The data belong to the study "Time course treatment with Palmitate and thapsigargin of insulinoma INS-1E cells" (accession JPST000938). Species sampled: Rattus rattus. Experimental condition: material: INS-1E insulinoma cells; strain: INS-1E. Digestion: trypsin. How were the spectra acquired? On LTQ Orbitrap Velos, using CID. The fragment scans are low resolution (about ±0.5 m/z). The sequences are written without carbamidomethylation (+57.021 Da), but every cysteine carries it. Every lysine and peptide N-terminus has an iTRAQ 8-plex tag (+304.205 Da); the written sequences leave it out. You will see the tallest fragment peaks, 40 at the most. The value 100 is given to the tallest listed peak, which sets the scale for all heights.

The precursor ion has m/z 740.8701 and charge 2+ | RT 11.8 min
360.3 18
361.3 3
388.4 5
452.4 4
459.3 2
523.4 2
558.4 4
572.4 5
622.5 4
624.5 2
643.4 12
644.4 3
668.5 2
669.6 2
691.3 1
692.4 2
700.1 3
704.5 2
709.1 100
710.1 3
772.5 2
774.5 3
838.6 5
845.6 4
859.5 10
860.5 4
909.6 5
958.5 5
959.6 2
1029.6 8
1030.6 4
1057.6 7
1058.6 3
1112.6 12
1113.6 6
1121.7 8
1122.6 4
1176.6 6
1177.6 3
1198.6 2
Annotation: 360.3 [y3]; 643.4 [y6]; 859.5 [y8]; 1121.7 [b8]; 1029.6 [y10]; 572.4 [y5]; 958.5 [y9]; 909.6 [b6]; 838.6 [b5]; 452.4 [b1]; 1030.6 [y10 M+1]; 622.5 [b3]; 1122.6 [b8 M+1]; 860.5 [y8 M+1]; 644.4 [y6 M+1]; 361.3 [y3 M+1]; 959.6 [y9 M+1]; 692.4 [b4-NH3]; 523.4 [b2]; 772.5 [y7]
Interpretation: M(ox)AVSEAPDGQR (very high)
Intensity explained: 39%
Bonds covered: 7 of 10
From protein: Oxysterol-binding protein (Osbpl7, A0ABK0L2K0)
Order not shown by the fragments: P7-D8, G9-R11